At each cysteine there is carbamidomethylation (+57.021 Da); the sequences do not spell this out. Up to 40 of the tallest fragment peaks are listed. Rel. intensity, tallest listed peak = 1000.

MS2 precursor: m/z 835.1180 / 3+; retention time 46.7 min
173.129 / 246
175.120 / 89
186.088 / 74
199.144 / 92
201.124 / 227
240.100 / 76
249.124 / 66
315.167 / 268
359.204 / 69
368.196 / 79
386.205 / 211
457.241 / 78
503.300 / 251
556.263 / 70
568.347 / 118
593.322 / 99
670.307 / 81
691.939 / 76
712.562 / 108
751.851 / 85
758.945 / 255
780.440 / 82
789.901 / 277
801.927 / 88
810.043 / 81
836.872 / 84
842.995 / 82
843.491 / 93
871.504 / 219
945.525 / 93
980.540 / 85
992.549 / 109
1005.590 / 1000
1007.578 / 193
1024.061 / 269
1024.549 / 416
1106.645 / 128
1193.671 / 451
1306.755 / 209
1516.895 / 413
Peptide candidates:
- SLNAASAM(ox)GPAPLISTPPSRPPQVK | secure, 99%
Mods: oxidation on M8; Monoisotopic mass: 2502.3264 Da; Protein match: DNA-binding protein SATB1 (SATB1, Q01826); Protein's organism: Homo sapiens; Observed mass: 2502.332 Da
Assigned peaks: 173.129 a2; 186.088 int(NA); 201.124 b2; 315.167 b3; 368.196 b4-H2O; 386.205 b4; 457.241 b5; 503.300 y9 2+; 568.347 y5; 758.945 y14 2+; 842.995 y16 2+; 843.491 y16 2+ M+1; 871.504 y17 2+; 980.540 y19 2+; 1005.590 y9; 1024.061 y20 2+; 1106.645 y10; 1193.671 y11; 1306.755 y12; 1516.895 y14

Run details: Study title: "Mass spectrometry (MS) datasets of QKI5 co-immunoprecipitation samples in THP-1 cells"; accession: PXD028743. Derived from Homo sapiens. Conditions of this sample: strain: THP-1; material: nuclear lysate; treatment: anti-QKI5 immunoprecipitation. For digestion, trypsin was used. The fragmentation method was HCD, and the measurements were made on Q Exactive.